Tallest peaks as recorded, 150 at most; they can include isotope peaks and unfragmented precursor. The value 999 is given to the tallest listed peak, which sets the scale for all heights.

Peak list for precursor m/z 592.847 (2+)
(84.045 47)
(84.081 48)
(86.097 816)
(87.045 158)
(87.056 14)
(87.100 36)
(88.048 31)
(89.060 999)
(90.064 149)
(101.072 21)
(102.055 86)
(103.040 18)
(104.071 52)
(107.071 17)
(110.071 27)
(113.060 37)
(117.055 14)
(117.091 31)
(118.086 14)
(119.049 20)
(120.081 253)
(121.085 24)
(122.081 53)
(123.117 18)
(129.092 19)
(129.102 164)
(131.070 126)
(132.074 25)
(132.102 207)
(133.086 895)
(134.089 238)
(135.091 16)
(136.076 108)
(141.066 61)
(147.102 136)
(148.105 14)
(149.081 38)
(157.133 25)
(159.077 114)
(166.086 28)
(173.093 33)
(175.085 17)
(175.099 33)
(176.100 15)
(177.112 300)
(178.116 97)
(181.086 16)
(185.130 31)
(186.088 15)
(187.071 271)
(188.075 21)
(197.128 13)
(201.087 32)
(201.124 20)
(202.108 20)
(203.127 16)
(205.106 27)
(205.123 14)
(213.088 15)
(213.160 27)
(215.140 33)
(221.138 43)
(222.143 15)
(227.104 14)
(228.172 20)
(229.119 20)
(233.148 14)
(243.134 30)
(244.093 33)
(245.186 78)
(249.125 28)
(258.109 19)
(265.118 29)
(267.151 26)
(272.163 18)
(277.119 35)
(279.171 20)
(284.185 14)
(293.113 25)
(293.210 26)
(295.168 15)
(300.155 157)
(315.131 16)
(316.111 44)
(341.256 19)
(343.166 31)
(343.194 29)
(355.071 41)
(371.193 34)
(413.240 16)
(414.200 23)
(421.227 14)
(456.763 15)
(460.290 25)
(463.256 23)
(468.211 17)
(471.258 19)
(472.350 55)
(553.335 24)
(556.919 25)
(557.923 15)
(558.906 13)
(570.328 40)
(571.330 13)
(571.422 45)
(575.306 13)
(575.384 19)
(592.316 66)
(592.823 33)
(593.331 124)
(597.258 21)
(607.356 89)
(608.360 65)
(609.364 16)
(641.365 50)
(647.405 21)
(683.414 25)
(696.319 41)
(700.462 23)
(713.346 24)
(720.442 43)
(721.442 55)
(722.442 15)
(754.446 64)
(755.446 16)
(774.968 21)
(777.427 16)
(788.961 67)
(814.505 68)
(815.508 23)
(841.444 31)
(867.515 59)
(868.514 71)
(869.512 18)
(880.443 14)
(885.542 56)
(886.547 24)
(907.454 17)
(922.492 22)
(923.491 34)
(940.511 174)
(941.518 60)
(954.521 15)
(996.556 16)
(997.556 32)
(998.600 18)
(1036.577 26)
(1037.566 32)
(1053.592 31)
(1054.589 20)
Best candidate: GELANEVKVLL
Match confidence: 0.99
Formula: C53H93N13O17
Theoretical neutral mass: 1183.6812 Da
Intensity explained: 31%
Backbone bonds with an ion: 9 of 10
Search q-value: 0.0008
Observed mass: 1183.679 Da
Fragment matches:
84.045: imm(E-H2O)
84.081: imm(K-NH3)
86.097: imm(L/I)
87.056: imm(N)
87.100: imm(L/I) M+1
102.055: imm(E)
132.102: y(1)
159.077: a(2)
187.071: b(2)
188.075: b(2) M+1
245.186: y(2)
272.163: a(3)
300.155: b(3)
315.131: int ANE
341.256: int KVL
371.193: b(4)
414.200: int ANEV
421.227: b(8)^2
468.211: b(5)-NH3
471.258: int NEVK
472.350: y(4)
571.422: y(5)
597.258: b(6)-NH3
696.319: b(7)-NH3
700.462: y(6)
713.346: b(7)
814.505: y(7)
815.508: y(7) M+1
841.444: b(8)
868.514: y(8)-NH3
869.512: y(8)-NH3 M+1
885.542: y(8)
886.547: y(8) M+1
923.491: b(9)-NH3
940.511: b(9)
941.518: b(9) M+1
1036.577: b(10)-NH3
1053.592: b(10)
1054.589: b(10) M+1

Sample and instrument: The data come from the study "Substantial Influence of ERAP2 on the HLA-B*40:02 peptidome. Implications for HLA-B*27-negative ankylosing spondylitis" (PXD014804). Species sampled: Homo sapiens. Conditions of this sample: strain: HMy2.C1R transfected with HLA-B*40:02; material: B lymphoblastoid cells; extract: HLA class I-bound peptides (W6/32 immunoaffinity, acid elution). Protease treatment was omitted before the peptides were measured. Instrument = Q Exactive; fragmentation = HCD.